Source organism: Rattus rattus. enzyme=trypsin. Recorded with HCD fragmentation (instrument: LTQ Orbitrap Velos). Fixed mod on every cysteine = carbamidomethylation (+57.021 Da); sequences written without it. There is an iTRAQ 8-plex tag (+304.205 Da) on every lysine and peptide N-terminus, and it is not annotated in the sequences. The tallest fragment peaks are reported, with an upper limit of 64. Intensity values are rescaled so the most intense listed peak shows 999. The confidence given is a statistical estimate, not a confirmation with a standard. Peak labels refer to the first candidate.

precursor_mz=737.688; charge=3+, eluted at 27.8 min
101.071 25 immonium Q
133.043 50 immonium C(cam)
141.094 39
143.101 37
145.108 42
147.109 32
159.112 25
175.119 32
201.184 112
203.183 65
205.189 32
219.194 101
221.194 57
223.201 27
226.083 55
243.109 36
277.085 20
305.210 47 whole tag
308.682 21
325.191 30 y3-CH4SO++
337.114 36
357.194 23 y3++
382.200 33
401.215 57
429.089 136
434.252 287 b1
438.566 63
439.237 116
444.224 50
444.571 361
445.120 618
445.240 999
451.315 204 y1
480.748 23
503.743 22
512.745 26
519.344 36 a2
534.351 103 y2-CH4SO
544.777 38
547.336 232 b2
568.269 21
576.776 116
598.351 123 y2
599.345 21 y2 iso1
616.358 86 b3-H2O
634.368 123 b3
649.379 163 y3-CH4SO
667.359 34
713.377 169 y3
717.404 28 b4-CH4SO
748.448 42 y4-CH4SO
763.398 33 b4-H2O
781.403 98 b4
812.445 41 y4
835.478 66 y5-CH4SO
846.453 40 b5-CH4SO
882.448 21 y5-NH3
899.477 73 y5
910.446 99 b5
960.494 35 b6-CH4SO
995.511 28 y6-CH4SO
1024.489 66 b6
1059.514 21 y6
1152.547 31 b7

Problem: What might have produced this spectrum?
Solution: ELSM[Oxidation]ENQCSVDM[Oxidation]K
Conf.: secure
Alternatives: none found

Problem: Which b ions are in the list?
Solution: b1, b2, b3, b4, b5, b6 and b7.

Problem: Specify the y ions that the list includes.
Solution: y1, y2, y3, y4, y5 and y6.

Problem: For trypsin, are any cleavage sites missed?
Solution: No missed cleavages.